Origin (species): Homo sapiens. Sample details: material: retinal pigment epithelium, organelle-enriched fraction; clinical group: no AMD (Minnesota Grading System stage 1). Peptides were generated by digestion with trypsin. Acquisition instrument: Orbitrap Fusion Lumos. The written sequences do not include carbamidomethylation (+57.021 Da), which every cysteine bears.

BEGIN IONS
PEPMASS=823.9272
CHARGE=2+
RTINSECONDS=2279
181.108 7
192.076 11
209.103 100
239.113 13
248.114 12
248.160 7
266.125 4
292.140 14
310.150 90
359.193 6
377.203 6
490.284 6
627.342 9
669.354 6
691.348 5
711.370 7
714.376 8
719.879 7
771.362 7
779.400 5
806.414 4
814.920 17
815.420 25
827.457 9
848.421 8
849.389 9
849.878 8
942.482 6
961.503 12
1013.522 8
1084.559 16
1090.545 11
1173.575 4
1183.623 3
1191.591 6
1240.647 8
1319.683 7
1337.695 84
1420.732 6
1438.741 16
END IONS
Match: AHTPPGNAEVTTNIPK (confidence 60%); else something else (confidence 40%)
Labelled peaks:
181.11 a2
209.10 b2
239.11 int HT
292.14 b3-H2O
310.15 b3
669.35 y13(2+)
711.37 y14-NH3(2+)
719.88 y14(2+)
779.40 y15-H2O(2+)
814.92 precursor-H2O(2+)
815.42 precursor-NH3(2+)
1240.65 y12
1319.68 y13-H2O
1337.70 y13
1420.73 y14-H2O
1438.74 y14